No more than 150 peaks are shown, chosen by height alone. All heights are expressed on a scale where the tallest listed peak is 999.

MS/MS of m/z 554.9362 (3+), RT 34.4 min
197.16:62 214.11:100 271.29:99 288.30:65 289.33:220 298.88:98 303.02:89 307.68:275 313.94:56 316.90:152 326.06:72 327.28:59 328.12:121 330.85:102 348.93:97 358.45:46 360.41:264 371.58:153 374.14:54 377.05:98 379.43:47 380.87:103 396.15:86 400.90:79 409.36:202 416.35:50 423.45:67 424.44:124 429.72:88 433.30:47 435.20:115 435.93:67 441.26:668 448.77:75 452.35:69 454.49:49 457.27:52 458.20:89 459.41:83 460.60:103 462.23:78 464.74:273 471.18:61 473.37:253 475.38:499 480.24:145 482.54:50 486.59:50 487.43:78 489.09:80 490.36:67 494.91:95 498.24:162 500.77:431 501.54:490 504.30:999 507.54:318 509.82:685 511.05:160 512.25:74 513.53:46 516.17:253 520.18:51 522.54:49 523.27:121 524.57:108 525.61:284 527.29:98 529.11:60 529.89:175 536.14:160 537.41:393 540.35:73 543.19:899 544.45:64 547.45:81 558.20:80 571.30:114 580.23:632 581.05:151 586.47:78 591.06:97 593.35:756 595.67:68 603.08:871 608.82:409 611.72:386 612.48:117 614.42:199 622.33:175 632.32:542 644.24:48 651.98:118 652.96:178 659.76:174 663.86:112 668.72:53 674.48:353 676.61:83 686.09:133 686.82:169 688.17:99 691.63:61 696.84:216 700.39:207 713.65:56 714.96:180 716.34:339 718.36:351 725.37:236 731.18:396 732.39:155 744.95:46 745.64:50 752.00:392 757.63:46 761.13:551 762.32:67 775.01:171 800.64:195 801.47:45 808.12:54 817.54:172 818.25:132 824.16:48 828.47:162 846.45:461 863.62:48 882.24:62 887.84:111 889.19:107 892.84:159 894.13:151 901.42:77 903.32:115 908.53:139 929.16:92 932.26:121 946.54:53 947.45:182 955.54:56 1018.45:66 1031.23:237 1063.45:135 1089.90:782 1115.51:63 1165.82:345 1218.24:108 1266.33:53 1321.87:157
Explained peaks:
214.11 → b3+
316.90 → y6++
328.12 → b5+
380.87 → y7++
409.36 → y8++
441.26 → b6+
452.35 → b12++
473.37 → y10++
480.24 → b7-H2O+
498.24 → b7+
504.30 → y5+
507.54 → b13-H2O++
527.29 → a8+
571.30 → b14-H2O++
580.23 → b14++
608.82 → b15++
611.72 → y13++
632.32 → y6+
696.84 → y15++
700.39 → b9-H2O+
718.36 → b9+
725.37 → y16++
744.95 → b18++
761.13 → y17++
817.54 → y8+
828.47 → b11-H2O+
846.45 → b11+
Call: AAAGGLGGYGAGQQGSGQR
Confidence: 99%
Other candidates: nothing close
Calculated mass: 1661.7870 Da
Bonds covered: 13 of 18
Precursor neutral mass: 1661.787 Da
Specificity: one end was not made by the enzyme

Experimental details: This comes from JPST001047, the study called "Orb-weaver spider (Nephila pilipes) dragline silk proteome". Source species: Nephila pilipes. Sample conditions: material: dragline silk. Enzymatic digestion was performed using trypsin. Acquisition instrument: LTQ Orbitrap. The fragment scans are low resolution (about ±0.5 m/z).